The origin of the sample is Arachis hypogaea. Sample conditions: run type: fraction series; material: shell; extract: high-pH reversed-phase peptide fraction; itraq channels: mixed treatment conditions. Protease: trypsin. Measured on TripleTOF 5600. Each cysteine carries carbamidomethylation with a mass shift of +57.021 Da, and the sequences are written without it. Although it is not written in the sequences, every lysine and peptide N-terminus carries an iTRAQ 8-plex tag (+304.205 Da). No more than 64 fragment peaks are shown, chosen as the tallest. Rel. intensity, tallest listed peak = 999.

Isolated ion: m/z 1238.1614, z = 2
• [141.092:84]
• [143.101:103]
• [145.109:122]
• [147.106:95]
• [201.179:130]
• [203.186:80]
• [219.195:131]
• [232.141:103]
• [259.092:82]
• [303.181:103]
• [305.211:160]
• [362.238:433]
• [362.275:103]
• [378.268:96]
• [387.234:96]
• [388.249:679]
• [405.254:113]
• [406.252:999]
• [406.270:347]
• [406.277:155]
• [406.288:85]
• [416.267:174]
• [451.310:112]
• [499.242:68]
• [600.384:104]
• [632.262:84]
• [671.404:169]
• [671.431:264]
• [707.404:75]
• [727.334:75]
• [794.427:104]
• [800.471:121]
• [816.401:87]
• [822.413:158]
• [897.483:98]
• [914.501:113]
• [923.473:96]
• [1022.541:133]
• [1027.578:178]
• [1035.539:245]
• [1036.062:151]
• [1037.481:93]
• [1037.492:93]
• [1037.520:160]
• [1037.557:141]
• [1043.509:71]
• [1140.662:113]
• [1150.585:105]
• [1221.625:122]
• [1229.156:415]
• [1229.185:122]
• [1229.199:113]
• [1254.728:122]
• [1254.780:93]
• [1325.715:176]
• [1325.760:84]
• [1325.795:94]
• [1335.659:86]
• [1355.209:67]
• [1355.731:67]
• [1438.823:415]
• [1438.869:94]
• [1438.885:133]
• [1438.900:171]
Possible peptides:
* TPGFSGADLANLLNEAAILAGR [99%]
Elemental formula: C102[13C]7H179N30[15N]O34
Mass error: -14.3 ppm
Matched intensity: 32%
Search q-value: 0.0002
From protein: AAA+ ATPase domain-containing protein (Ahy_A03g010386, A0A445DM32)
Species: Arachis hypogaea
Neutral mass: 2474.308 Da
Order not shown by the fragments: P2-F4, G6-D8, A17-I18, G21-R22
Peak identities:
232.141 y2
303.181 y3
305.211 tag ion
378.268 a1
416.267 y4
600.384 y6
671.431 y7
707.404 b4
794.427 b5
800.471 y8
897.483 y9-NH3
914.501 y9
1027.578 y10
1035.539 y21^2
1037.520 b8
1140.662 y11
1150.585 b9
1221.625 b10
1229.185 p-H2O^2
1254.728 y12
1325.760 y13
1335.659 b11
1438.823 y14